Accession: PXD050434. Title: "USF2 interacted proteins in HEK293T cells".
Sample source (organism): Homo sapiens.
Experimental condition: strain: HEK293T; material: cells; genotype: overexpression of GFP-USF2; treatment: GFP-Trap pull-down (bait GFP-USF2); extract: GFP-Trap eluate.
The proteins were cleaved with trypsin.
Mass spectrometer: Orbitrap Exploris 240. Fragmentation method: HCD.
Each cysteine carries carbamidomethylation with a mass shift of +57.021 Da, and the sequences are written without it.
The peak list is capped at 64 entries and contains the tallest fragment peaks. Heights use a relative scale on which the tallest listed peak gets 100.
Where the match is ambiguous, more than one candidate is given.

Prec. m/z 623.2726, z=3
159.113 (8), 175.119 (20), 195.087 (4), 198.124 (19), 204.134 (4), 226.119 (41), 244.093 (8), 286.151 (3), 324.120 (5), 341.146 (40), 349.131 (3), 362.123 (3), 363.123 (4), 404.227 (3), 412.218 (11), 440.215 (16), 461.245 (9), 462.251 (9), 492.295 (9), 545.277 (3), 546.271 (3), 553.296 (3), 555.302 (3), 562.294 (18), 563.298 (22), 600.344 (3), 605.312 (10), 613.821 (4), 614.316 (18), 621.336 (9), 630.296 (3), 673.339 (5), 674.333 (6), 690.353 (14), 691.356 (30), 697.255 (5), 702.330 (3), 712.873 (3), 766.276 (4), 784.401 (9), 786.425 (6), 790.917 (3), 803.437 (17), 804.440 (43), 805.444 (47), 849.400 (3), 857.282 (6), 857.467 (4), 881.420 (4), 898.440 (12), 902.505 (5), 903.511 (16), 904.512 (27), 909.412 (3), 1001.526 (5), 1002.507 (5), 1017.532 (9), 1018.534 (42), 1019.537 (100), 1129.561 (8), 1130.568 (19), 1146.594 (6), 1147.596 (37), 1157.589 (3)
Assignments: 175.119 (y1), 195.087 (b2), 349.131 (b7²⁺), 404.227 (y3-NH3), 492.295 (y4), 621.336 (y5), 697.255 (b7), 784.401 (y6), 857.282 (b8), 881.420 (y7-NH3), 898.440 (y7)
Match: GHEDSNGCINYEAFVR
Estimated probability: 90%
Competing matches: none close
Cleavages seen: 8 of 15
From protein: Myosin light polypeptide 6 (MYL6, P60660)
Organism: Homo sapiens
Observed mass: 1866.796 Da
Cleavage: one end was not made by the enzyme